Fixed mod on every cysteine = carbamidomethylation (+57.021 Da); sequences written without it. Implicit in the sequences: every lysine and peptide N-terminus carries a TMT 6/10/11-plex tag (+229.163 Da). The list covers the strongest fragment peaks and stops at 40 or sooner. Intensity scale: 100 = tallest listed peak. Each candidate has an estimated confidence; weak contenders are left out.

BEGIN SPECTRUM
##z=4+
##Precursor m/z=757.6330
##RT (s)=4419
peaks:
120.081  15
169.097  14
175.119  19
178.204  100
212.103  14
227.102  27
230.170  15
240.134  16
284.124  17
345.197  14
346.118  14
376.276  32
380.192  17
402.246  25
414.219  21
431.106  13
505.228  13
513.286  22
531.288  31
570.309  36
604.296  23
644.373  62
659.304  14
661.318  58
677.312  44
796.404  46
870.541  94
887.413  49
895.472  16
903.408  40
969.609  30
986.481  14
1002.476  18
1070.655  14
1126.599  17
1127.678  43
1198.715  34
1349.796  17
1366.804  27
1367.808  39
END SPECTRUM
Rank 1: DCVGP(ox)EVENACANPAAGTVILLENLR
Confidence in the match: 0.55
Also possible: DCVGPEVENACANP(ox)AAGTVILLENLR [0.05]
Annotated peaks (first sequence):
  175.119 y1
  402.246 y3
  531.288 y4
  644.373 y5
  870.541 y7
  969.609 y8
  1070.655 y9
  1127.678 y10
  1198.715 y11
  1366.804 y13
  345.197 b1
  505.228 b2
  604.296 b3
  661.318 b4
  903.408 b6
  1002.476 b7
  169.097 internal-PA
  212.103 internal-NP
  240.134 internal-PAA
  346.118 internal-NAC
  230.170 whole tag
  1367.808 y13 isotope

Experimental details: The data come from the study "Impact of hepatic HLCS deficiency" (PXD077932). Sample species: Mus musculus. Recorded for this sample: run type: fraction series; material: liver; genotype: Hlcs floxed; time: 24 h fasted; tmt mix: eGFP-injected control and iCre-injected Hlcs liver knockout; fraction: 15. Proteins were cut into peptides with trypsin. How were the spectra acquired? On Orbitrap Fusion Lumos, using HCD.